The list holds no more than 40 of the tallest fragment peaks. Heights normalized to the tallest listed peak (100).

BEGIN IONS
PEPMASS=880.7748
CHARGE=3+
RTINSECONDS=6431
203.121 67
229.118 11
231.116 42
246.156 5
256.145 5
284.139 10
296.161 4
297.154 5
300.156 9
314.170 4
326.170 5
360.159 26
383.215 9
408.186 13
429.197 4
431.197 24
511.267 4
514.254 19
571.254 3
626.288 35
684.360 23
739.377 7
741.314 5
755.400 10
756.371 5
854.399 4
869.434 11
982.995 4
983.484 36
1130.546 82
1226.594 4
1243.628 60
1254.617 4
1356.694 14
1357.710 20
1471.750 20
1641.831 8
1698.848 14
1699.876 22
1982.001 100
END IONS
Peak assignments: a2 (203.121) | VE internal (229.118) | b2 (231.116) | y2 (246.156) | PW-28 internal (256.145) | PW internal (284.139) | VEA internal (300.156) | y5^2 (314.170) | LDP internal (326.170) | b3 (360.159) | y3 (383.215) | EALD internal (429.197) | b4 (431.197) | PWGGL internal (511.267) | y4 (514.254) | PWGGLD internal (626.288) | y6 (684.360) | y7 (755.400) | b7 (756.371) | y8 (869.434) | y18-17^2 (982.995) | y9 (983.484) | y10 (1130.546) | y11-17 (1226.594) | y11 (1243.628) | y12 (1356.694) | y13 (1471.750) | y15 (1641.831) | y16 (1698.848) | y18 (1982.001)
Proposed peptide: MVEALDPWGGLDIIFNNAGIMHAR
Est. probability: 0.99
Formula: C118H182N32O33S2; Theoretical neutral mass: 2639.2988 Da; Mass error: +1.4 ppm; Explained intensity: 88%; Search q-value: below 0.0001; Protein match: Uncharacterized protein (SMACR_05988, A0A8S8ZXA1); Protein's organism: Sordaria macrospora; Precursor neutral mass: 2639.303 Da; Order taken from the database: M1-V2, L5-D6, G10-L11, A23-R24

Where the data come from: Species sampled: Sordaria macrospora. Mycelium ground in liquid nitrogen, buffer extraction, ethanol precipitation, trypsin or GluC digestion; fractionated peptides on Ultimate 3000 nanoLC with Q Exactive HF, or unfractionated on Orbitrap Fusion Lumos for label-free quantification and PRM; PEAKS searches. Sample details: strain: R19027 (wild type); genotype: wild type; genome: PRJNA391581; material: mycelium; time: 7 days; medium: BMM liquid medium; method: trypsin digestion, pH 8. The proteins underwent trypsin digestion.